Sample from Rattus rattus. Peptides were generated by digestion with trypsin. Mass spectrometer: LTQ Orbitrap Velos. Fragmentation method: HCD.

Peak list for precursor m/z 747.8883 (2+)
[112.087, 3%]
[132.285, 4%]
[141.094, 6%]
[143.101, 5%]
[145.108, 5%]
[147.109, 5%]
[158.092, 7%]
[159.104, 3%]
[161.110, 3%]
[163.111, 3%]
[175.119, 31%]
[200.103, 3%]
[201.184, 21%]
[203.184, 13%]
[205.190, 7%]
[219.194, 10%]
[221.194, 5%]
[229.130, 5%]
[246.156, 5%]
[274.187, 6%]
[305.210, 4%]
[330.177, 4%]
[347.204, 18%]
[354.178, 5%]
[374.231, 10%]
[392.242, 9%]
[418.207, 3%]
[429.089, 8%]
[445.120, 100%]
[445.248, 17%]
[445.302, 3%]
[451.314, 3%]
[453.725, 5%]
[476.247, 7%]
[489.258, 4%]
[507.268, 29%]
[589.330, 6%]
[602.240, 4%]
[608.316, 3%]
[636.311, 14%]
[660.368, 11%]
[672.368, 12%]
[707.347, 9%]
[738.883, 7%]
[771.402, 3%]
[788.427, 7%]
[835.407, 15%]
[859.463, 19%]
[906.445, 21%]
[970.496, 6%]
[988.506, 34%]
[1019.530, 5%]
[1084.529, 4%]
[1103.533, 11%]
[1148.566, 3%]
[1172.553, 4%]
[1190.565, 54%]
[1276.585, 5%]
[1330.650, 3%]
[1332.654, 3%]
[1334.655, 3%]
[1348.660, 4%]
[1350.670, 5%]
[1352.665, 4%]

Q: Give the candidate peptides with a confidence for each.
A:
  [+304.2054]-SN[+0.9840]EAQAIETAR 0.99

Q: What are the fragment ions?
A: y1 175.12, y2 246.16, y3 347.20, y4 476.25, y5 589.33, y6 660.37, y7 788.43, y8 859.46, y9 988.51, y10 1103.53, b1 392.24, b2 507.27, b3 636.31, b4 707.35, b5 835.41, b6 906.45, b7 1019.53, b8 1148.57, y1-NH3 158.09, y2-NH3 229.13, y3-NH3 330.18, y7-NH3 771.40, y9-H2O 970.50, b2-H2O 489.26, a3 608.32, prec-H2O++ 738.88, internal-AQ 200.10, R-NH3 immonium 112.09, cleaved tag 305.21

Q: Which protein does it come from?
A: Ubiquitin-conjugating enzyme E2 N (Ube2n, Q9EQX9, Rattus norvegicus), residues 131 to 141 (other genes whose proteins hold it: 1).

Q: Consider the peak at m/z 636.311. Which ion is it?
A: The signal at m/z 636.311 is annotated b3: the first 3 residues (SNE), charge 1+.